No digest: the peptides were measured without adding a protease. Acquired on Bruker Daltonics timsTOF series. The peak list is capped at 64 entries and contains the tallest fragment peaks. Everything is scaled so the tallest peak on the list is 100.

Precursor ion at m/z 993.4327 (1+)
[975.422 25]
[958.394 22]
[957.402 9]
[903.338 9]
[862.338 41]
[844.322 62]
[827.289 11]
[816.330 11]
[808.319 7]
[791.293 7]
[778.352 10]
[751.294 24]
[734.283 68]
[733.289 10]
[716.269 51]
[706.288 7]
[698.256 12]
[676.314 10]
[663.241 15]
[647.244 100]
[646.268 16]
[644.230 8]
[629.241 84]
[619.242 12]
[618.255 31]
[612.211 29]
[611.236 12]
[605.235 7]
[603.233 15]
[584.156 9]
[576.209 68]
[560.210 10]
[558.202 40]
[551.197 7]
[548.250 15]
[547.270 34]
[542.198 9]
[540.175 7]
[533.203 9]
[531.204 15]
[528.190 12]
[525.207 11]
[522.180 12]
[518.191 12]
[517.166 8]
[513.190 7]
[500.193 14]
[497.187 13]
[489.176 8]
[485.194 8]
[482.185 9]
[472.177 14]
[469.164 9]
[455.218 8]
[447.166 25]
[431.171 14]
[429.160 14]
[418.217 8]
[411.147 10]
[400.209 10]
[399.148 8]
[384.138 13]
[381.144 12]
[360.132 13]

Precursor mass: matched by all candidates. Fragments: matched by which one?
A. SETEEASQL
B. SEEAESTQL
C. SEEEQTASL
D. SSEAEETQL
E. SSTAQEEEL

The answer is A. The number of matched b and y ions is 8 for A, 2 for B, 2 for C, 2 for D and 2 for E.

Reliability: very strong
Ions assigned: y4 418.217, y5 547.270, y6 676.314, b4 447.166, b5 576.209, b6 647.244, b7 734.283, b8 862.338, y4-H2O 400.209, b4-H2O 429.160, b5-H2O 558.202, b6-H2O 629.241, b7-H2O 716.269, b8-H2O 844.322, a7 706.288, precursor-H2O 975.422, int. ETE 360.132, int. TEEA 431.171, int. ETEE 489.176